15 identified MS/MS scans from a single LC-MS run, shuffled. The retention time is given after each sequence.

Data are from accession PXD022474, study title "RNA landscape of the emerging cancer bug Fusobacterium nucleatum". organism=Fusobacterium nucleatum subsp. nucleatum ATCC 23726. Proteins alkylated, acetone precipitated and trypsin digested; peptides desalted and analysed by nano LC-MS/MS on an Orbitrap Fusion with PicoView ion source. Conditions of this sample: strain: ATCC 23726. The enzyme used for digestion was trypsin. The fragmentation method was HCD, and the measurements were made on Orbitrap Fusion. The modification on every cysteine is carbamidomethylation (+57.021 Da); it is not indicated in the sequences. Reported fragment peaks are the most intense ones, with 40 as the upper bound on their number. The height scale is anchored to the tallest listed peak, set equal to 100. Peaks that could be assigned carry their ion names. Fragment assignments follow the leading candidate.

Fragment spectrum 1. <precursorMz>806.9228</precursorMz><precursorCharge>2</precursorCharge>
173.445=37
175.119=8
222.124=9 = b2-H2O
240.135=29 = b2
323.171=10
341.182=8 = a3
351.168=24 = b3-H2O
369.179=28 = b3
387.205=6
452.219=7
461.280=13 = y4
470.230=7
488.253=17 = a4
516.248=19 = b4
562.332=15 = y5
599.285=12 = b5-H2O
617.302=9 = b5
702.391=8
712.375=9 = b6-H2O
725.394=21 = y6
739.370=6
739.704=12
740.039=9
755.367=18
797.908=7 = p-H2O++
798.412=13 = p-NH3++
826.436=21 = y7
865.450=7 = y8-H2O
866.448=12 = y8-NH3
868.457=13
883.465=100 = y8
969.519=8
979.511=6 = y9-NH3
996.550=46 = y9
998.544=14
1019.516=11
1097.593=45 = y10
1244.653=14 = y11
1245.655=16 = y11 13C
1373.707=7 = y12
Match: (pyro)-QKEFTLGTYTGTRK
Confidence: near certain, 99%
Alternatives: none found
RT: 25.5 min

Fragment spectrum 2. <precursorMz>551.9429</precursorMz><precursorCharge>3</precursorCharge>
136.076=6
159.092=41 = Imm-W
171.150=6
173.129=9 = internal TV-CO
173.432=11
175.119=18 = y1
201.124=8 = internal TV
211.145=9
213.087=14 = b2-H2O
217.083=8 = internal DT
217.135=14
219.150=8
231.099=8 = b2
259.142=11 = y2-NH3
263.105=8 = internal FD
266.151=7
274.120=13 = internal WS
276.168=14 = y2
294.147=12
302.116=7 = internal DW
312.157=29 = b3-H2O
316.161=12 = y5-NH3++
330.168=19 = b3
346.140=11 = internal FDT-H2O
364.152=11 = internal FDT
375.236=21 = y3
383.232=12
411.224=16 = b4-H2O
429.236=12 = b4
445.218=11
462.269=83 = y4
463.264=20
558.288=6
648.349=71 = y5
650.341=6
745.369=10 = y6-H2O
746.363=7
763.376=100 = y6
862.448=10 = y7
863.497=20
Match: ETVVFDTVDWSVTR
Confidence: near certain, 99%
Alternatives: none found
RT: 33.3 min

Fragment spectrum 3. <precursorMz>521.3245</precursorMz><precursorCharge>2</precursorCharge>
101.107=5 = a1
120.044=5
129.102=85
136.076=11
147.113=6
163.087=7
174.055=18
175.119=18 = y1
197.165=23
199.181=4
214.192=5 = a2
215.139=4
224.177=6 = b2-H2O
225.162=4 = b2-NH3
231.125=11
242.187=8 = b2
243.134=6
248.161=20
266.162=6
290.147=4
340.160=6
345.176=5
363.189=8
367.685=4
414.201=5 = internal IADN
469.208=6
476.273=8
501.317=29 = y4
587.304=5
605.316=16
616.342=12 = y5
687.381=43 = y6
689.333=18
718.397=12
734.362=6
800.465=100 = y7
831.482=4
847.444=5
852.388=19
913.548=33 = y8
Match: KIIADNIVR
Confidence: near certain, 99%
Alternatives: none found
Looks chimeric with: KHPNQELIEIDTK, 3+, precursor 522.28. Ions: 147.113 y1, 248.161 y2, 266.162 b2, 363.189 y3, 476.273 y4, 605.316 b5, 718.397 y6, 734.362 b6, 831.482 y7, 847.444 b7
RT: 22.4 min

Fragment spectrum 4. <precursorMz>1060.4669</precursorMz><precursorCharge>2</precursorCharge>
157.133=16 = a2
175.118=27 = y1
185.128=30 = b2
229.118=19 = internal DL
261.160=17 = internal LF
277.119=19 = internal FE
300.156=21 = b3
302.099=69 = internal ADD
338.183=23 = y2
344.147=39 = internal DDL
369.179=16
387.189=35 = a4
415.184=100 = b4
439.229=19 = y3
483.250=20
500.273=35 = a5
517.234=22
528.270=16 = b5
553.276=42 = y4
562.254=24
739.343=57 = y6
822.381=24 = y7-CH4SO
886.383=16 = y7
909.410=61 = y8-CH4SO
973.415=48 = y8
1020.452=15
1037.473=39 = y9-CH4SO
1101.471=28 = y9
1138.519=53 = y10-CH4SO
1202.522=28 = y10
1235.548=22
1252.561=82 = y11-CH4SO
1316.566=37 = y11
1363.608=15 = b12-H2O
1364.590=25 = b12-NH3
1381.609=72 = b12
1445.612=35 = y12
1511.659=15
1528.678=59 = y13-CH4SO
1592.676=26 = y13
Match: IADDLFENTQSM(ox)GENTYR
Confidence: near certain, 99%
Alternatives: none found
RT: 28.1 min

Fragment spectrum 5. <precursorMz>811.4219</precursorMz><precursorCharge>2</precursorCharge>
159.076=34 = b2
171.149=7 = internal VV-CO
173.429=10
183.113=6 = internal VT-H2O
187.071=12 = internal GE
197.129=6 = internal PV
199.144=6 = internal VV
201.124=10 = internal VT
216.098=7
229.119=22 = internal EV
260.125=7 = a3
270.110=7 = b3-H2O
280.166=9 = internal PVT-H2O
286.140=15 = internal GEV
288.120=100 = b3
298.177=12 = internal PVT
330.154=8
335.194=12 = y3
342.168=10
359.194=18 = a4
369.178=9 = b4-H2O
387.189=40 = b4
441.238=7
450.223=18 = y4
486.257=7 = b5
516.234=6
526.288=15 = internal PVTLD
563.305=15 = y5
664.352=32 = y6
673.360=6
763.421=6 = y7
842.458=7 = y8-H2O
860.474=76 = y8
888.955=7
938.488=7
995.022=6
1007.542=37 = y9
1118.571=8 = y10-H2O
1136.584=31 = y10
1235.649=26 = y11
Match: TGEVVEFPVTLDTSK
Confidence: near certain, 99%
Alternatives: none found
RT: 31.6 min

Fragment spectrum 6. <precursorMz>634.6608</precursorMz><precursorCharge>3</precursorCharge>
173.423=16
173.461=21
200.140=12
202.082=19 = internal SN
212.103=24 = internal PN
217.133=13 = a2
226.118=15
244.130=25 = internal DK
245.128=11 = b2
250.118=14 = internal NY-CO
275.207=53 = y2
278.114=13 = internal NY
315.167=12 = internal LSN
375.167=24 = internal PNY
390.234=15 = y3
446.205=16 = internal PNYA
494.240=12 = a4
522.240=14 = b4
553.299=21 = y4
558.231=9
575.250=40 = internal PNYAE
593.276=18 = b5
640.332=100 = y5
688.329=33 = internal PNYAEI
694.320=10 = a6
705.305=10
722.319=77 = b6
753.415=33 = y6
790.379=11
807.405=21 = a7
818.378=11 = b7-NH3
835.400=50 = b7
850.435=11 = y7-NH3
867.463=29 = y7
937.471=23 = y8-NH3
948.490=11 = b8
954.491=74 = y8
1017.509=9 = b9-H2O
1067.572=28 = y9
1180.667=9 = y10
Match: FPNYAEILSNISYDKK
Confidence: very likely, 95%
Alternatives: none found
RT: 33.6 min

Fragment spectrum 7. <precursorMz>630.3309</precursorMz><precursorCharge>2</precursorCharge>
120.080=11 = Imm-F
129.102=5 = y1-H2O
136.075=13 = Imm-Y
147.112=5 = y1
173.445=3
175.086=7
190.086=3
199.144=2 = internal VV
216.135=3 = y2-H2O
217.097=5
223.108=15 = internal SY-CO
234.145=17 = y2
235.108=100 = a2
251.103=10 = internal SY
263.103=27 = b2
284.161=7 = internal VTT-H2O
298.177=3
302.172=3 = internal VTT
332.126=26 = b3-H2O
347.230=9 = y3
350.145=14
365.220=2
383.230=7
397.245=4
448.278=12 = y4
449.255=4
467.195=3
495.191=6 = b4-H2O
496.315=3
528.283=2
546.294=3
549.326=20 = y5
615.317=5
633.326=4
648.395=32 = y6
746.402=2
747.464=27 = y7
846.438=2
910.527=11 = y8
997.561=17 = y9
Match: DFSYVVTTISK
Confidence: near certain, 99%
Alternatives: none found
RT: 31.3 min

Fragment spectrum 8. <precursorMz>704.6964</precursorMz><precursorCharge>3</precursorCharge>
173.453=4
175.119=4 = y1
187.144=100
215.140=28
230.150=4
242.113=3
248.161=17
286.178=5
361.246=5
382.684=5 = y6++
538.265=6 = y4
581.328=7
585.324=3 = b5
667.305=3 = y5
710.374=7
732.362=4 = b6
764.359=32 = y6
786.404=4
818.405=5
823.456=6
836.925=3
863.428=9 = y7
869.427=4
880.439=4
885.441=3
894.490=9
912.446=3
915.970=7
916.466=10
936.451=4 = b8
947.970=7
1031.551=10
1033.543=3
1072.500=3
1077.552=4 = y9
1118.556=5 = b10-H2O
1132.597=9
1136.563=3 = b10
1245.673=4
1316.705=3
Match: KIEDVM(ox)FGVTIVPEFTDR
Confidence: near certain, 99%
Alternatives: none found
Looks chimeric with: TIASTGM(ox)DALTHAIEGYITK, 3+, precursor 703.69. Ions: 215.140 b2, 248.161 y2, 286.178 b3, 361.246 y3, 581.328 y5, 710.374 y6, 823.456 y7, 894.490 y8, 1031.551 y9, 1132.597 y10
RT: 32.9 min

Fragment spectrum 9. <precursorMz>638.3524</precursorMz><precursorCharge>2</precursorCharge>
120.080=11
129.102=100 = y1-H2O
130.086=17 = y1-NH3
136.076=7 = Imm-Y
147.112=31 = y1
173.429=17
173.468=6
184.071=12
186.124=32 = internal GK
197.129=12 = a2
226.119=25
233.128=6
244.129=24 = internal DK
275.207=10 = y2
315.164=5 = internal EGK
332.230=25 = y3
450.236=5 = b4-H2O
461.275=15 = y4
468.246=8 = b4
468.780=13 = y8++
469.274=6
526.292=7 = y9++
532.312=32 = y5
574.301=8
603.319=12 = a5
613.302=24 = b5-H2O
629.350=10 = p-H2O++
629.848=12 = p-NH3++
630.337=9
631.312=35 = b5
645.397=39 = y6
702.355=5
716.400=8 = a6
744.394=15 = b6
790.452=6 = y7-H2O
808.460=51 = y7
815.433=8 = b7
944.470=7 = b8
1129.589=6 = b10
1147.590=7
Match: (pyro)-QLDKYLAEGKK
Confidence: near certain, 99%
Alternatives: none found
RT: 25.9 min

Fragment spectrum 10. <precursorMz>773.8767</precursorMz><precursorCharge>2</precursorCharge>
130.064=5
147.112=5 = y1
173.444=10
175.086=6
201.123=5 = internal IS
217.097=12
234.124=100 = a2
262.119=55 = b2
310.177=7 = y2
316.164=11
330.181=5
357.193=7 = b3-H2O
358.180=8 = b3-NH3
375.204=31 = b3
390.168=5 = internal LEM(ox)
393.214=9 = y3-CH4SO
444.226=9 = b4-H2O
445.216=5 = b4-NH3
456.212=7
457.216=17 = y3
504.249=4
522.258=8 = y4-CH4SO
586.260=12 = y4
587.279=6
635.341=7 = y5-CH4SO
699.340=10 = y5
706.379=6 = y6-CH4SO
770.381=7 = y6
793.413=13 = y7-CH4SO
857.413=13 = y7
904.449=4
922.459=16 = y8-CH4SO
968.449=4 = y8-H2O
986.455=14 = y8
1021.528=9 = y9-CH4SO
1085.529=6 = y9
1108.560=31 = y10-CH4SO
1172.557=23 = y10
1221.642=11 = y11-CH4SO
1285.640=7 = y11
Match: NFISVESALEM(ox)YK
Confidence: near certain, 99%
Alternatives: none found
RT: 33.2 min

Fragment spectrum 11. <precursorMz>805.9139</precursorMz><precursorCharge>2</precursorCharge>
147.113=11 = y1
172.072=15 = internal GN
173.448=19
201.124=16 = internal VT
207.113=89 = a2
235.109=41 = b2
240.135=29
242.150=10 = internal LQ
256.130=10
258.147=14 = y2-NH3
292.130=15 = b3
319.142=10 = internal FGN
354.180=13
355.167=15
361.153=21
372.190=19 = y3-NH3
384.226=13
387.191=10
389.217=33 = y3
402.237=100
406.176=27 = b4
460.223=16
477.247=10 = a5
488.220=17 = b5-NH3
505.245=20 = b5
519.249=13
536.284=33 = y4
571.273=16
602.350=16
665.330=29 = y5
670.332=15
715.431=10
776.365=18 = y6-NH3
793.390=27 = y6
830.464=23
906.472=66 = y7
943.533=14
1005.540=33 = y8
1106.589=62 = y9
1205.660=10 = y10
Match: SFGNVTVLQEFNQK
Confidence: near certain, 99%
Alternatives: none found
Looks chimeric with: EKELNERLESEIIDISLPGTK, 3+, precursor 805.10. Ions: 387.191 b3, 402.237 y4, 602.350 y6, 830.464 y8
RT: 31.4 min

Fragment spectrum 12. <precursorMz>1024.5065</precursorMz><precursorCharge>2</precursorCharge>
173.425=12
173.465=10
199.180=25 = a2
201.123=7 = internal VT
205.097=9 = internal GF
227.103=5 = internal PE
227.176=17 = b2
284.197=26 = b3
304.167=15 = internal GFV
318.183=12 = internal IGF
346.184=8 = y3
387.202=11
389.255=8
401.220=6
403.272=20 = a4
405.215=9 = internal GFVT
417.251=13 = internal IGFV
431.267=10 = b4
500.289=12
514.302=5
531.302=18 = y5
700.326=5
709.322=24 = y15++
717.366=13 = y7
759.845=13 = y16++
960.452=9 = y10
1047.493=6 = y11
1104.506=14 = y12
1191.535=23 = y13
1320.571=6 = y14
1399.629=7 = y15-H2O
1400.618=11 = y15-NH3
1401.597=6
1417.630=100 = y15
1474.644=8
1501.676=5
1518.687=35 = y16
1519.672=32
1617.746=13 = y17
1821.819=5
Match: IIGFVTPESGSGGEGEGKGNR
Confidence: near certain, 99%
Alternatives: none found
RT: 25.9 min

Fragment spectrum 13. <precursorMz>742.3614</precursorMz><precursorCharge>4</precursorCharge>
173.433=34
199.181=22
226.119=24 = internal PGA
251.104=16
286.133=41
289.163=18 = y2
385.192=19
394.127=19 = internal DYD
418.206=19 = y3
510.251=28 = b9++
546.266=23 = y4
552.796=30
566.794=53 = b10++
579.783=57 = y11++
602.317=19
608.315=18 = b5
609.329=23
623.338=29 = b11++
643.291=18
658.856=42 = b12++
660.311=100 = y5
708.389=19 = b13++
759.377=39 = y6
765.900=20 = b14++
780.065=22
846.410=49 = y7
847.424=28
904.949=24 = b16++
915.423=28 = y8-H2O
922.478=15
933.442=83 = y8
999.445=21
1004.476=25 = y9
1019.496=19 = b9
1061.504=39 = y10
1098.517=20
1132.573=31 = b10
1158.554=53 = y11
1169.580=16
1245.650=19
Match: IKDNHPEANIIAVDYDPGASSVNQENR
Confidence: near certain, 99%
Alternatives: none found
RT: 25.6 min

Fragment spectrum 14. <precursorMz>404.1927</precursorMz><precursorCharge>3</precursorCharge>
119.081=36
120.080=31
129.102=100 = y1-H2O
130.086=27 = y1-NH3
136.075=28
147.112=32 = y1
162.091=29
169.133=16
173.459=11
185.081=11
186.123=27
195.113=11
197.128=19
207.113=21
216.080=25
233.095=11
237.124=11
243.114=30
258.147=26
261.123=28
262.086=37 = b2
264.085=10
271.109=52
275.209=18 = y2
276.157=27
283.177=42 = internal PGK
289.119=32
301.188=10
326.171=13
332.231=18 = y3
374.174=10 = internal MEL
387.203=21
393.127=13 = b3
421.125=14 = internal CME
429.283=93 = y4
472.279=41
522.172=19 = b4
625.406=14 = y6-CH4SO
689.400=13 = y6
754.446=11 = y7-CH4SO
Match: TCMELM(ox)PGKK
Confidence: near certain, 99%
Alternatives: none found
RT: 19.6 min

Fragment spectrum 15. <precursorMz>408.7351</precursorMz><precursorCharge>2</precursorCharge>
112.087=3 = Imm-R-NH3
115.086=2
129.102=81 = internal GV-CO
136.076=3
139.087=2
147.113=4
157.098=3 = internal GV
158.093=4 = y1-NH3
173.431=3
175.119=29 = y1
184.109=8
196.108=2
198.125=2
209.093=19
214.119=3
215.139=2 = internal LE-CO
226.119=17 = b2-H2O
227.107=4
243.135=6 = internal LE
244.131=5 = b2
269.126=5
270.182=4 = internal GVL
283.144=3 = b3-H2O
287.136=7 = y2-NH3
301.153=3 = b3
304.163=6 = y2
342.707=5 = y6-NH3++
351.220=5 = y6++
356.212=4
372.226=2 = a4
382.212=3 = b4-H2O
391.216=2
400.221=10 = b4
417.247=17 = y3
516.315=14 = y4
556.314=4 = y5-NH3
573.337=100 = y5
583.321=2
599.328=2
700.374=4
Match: DKGVLER
Confidence: very likely, 90%
Alternatives: none found
RT: 17.5 min